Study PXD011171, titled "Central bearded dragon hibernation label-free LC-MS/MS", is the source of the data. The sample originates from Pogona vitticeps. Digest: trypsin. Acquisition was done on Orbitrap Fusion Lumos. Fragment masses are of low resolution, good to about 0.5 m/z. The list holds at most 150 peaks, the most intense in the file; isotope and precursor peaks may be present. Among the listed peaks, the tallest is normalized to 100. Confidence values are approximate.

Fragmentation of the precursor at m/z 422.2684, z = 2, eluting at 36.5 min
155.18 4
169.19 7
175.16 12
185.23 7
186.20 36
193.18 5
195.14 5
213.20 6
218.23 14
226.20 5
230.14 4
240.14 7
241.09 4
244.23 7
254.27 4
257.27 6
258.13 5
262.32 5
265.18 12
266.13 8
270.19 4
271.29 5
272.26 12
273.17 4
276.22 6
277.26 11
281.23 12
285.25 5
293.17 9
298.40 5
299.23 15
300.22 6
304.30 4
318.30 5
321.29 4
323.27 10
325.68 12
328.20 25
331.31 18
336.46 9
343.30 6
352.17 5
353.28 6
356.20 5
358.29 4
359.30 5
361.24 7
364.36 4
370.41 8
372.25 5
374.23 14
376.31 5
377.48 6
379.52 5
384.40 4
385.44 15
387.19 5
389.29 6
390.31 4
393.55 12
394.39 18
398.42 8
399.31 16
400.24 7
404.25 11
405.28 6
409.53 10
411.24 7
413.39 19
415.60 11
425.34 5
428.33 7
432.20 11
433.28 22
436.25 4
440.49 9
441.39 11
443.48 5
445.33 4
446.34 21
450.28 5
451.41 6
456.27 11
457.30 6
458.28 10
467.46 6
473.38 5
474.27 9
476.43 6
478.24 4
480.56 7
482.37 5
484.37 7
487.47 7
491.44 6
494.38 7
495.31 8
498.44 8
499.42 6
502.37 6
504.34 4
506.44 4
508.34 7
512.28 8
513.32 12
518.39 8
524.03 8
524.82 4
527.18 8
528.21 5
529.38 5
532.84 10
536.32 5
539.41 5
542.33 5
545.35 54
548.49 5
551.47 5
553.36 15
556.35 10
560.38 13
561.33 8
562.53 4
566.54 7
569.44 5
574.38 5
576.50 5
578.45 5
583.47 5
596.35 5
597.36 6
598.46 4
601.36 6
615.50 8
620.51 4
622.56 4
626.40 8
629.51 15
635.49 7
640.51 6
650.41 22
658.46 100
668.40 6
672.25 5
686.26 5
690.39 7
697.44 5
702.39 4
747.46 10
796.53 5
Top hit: GKIVDLAK
Confidence: 99%
Formula: C38H70N10O11; Calculated monoisotopic mass: 842.5226 Da; Precursor error: -0.4 ppm; Bonds covered: 6 of 7; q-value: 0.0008; Measured neutral mass: 842.522 Da; Order not fixed by the main ion series: G1-K2
Fragment matches: 218.23 (y2), 331.31 (y3), 446.34 (y4), 545.35 (y5), 658.46 (y6), 186.20 (b2), 299.23 (b3), 398.42 (b4), 513.32 (b5), 626.40 (b6), 697.44 (b7), 428.33 (y4-H2O), 169.19 (b2-NH3), 281.23 (b3-H2O), 495.31 (b5-H2O), 271.29 (a3), 413.39 (precursor-H2O++)